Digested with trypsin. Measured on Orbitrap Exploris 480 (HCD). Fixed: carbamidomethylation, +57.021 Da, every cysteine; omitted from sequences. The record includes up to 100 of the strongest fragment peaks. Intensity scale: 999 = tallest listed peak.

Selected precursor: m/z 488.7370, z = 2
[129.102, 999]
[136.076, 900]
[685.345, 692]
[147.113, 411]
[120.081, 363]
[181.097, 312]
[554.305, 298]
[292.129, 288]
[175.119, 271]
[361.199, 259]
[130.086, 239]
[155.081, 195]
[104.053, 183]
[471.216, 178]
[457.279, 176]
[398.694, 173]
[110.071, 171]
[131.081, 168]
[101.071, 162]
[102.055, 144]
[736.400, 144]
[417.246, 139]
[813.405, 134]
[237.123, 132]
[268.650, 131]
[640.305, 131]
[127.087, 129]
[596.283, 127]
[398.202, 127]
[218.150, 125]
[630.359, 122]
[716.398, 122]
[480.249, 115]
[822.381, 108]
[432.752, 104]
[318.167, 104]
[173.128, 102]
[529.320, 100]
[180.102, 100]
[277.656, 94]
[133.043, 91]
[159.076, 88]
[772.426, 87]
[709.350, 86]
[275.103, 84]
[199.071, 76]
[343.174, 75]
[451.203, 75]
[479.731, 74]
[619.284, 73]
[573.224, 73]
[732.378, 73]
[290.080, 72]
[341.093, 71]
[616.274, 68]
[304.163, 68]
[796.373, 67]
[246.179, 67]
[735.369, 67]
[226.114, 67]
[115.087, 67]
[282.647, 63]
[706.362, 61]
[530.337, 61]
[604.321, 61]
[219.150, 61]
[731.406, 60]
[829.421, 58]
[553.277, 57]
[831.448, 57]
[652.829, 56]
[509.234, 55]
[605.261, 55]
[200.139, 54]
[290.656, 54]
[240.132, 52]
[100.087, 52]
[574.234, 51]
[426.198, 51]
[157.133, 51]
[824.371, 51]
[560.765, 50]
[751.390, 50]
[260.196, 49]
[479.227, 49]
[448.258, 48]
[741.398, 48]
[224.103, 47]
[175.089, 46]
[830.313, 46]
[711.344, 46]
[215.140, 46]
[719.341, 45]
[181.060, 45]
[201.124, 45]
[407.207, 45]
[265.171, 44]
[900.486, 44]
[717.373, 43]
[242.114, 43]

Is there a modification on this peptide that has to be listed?
Negative.

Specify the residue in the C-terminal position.
Arginine (R).

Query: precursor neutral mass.
The neutral mass is 975.459 Da, from (m/z − 1.00728) × 2.

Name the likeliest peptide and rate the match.
YQMHLER
Probability: 0.99

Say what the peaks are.
- 175.119: y1
- 304.163: y2
- 417.246: y3
- 554.305: y4
- 277.656: y4^2
- 685.345: y5
- 343.174: y5^2
- 813.405: y6
- 407.207: y6^2
- 292.129: b2
- 268.650: y4-H2O^2
- 796.373: y6-NH3
- 398.202: y6-H2O^2
- 398.694: y6-NH3^2
- 275.103: b2-NH3
- 479.731: parent-H2O^2
- 101.071: Imm-Q
- 102.055: Imm-E
- 104.053: Imm-M
- 110.071: Imm-H
- 136.076: Imm-Y

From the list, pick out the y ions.
y1, y2, y3, y4, y5 and y6.

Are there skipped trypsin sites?
No, none.

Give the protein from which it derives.
HU domain-containing protein (DWX27_17610, A0A3E4IKK0, Bacteroides intestinalis), residues 121 to 127.

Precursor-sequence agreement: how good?
Since the calculated m/z is 488.7371, the error works out to -0.2 ppm.